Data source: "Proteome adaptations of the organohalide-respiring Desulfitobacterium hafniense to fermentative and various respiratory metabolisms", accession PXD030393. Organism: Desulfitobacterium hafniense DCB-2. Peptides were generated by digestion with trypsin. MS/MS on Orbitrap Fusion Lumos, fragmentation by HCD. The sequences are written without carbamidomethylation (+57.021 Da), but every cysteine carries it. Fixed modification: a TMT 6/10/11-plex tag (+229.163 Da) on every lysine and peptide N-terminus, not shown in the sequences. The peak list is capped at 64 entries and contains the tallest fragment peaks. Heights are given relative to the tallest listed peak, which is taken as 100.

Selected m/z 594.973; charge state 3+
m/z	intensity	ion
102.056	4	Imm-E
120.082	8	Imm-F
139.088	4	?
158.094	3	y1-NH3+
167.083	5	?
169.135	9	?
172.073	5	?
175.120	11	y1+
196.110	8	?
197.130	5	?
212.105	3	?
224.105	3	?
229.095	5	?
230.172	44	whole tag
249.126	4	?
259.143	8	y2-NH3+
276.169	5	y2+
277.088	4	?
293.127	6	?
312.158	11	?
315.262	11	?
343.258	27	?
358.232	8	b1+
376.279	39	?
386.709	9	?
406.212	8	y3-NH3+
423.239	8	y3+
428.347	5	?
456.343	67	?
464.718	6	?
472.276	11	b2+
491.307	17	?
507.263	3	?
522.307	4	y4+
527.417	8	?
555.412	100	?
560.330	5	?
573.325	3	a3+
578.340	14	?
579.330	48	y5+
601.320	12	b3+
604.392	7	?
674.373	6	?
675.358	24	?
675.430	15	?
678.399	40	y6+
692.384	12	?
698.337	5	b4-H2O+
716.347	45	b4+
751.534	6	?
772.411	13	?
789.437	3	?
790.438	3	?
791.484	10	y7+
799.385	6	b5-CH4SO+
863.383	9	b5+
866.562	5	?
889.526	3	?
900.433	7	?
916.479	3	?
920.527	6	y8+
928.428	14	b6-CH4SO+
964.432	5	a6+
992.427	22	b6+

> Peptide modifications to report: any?
Yes. On the peptide: oxidation on M5.

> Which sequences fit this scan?
QNEDM[Oxidation]ELVGVFTR
Confidence: firm
Also possible: none

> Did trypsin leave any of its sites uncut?
The peptide contains none.

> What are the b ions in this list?
b1, b2, b3, b4, b5 and b6.

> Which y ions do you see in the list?
y1, y2, y3, y4, y5, y6, y7 and y8.

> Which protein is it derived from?
Meso-diaminopimelate D-dehydrogenase (Dhaf_0187, B8FZH2), residues 24 to 36.